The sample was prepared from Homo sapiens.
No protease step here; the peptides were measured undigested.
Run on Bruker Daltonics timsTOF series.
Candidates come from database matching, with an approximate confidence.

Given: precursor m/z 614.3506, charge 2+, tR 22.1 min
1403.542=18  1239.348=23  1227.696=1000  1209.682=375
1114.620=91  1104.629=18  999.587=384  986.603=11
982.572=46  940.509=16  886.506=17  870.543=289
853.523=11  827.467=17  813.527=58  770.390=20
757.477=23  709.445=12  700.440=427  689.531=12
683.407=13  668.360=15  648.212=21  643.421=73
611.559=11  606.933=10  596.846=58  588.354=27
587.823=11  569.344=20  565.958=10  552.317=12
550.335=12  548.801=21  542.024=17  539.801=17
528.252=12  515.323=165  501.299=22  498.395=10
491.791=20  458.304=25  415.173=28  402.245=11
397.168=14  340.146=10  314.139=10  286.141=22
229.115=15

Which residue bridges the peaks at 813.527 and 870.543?
The gap comes to 57.016. The residue that fits is glycine (G), residue mass 57.021.

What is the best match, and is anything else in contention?
EVEGLGKGVARL
Reliability: secure
Could also be: nothing close

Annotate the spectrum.
y4	458.304
y5	515.323
y6	643.421
y7	700.440
y8	813.527
y9	870.543
y10	999.587
b2	229.115
b4	415.173
b5	528.252
b8	770.390
b10	940.509
b11^2+	548.801
y7-NH3	683.407
y9-NH3	853.523
y10-NH3	982.572
y10-NH3^2+	491.791
b3-H2O	340.146
b4-H2O	397.168
b11-H2O^2+	539.801
p	1227.696
internal VEG	286.141